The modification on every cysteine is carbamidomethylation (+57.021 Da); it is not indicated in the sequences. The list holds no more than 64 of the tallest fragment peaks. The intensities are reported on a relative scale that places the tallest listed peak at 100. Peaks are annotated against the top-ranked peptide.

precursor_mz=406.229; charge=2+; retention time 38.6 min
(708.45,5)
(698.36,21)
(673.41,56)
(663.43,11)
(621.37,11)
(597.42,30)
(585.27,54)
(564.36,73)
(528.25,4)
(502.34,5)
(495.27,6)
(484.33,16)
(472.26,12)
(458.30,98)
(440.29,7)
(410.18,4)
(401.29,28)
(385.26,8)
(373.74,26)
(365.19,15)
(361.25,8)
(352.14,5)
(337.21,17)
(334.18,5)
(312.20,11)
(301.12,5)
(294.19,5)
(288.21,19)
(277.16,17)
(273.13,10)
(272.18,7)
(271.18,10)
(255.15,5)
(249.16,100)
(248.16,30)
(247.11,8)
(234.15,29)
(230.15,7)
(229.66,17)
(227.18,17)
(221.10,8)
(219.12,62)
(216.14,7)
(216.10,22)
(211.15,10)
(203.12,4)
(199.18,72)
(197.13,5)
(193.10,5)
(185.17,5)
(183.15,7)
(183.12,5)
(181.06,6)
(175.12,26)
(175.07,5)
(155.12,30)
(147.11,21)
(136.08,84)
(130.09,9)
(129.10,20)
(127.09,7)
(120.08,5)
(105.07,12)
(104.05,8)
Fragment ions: 147.11 [y1] | 234.15 [y2] | 365.19 [y3] | 528.25 [y4] | 585.27 [y5] | 698.36 [y6] | 227.18 [b2] | 129.10 [y1-H2O] | 130.09 [y1-NH3] | 216.14 [y2-H2O] | 199.18 [a2] | 334.18 [internal-LGY] | 352.14 [internal-GYM] | 104.05 [immonium M] | 136.08 [immonium Y]
Possible identities:
#1 LLGYMSK: 0.99
Mods: none | Intensity explained: 29% | Backbone bonds with an ion: 6 of 6

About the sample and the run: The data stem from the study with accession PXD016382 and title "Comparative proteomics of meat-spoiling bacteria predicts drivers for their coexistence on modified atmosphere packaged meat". Sample conditions: material: bacterial cells; medium: meat simulation medium; time: exponential growth phase. The peptides come from proteins digested with trypsin. Fragment spectra were generated by HCD and measured on Q Exactive HF-X.